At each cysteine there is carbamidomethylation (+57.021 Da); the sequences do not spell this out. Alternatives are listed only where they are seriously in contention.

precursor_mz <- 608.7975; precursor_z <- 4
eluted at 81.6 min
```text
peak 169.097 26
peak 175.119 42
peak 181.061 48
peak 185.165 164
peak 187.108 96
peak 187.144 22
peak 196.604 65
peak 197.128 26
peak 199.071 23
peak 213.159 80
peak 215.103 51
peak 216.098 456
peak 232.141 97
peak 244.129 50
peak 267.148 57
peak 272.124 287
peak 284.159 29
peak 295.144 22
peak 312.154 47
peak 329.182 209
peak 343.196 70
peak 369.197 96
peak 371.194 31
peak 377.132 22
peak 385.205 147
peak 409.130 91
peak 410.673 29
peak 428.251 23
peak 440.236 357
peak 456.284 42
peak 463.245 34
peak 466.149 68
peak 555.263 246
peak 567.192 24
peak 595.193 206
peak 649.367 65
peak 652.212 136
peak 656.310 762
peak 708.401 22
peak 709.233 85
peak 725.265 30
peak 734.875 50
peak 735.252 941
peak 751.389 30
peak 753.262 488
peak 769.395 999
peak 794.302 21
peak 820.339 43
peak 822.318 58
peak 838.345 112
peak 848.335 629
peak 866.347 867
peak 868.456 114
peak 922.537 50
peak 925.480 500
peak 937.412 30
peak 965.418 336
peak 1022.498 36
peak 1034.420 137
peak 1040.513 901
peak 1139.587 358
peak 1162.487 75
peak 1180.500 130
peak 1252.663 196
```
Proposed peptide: [-17.0265]-QCHGEGTLVSQLVDGVLTDAHGR
How sure: 99%
Calculated mass: 2431.1550 Da; Precursor error: +2.4 ppm; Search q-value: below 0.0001; Protein: Cell wall mannoprotein PIR1-like C-terminal domain-containing protein (SMACR_07128, A0A8S8ZYR4); Location: 63-85
Explained peaks: {"y7": 769.40, "b7-H2O": 735.25, "y10": 1040.51, "b8": 866.35, "y6": 656.31, "b8-H2O": 848.34, "y9": 925.48, "b7": 753.26, "internal SQ": 216.10, "y11": 1139.59, "y4": 440.24, "b9": 965.42, "internal VDG": 272.12, "y5": 555.26, "internal SQL": 329.18, "b5": 595.19, "y12": 1252.66, "internal LV-CO": 185.17, "y7²⁺": 385.21, "b10-H2O": 1034.42, "b6": 652.21, "b11": 1180.50, "y8": 868.46, "a8": 838.35, "y2": 232.14, "y3": 369.20, "internal VS": 187.11, "b3": 409.13, "internal LV": 213.16, "b11-H2O": 1162.49, "b4": 466.15, "internal VD": 215.10, "y1": 175.12, "y10-H2O": 1022.50, "y9²⁺": 463.25, "internal VDGV": 371.19, "a9": 937.41, "a7": 725.27, "y7-H2O": 751.39, "internal VS-H2O": 169.10, "internal LVSQ": 428.25, "b7²⁺": 377.13}

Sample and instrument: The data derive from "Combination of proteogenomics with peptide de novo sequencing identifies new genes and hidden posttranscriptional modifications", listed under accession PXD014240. The sample analysed here came from Sordaria macrospora. The sample: strain: R19027 (wild type); genotype: wild type; genome: PRJNA391581; material: mycelium; time: 7 days; medium: BMM liquid medium; method: trypsin digestion, pH 8. Digestion was done with trypsin.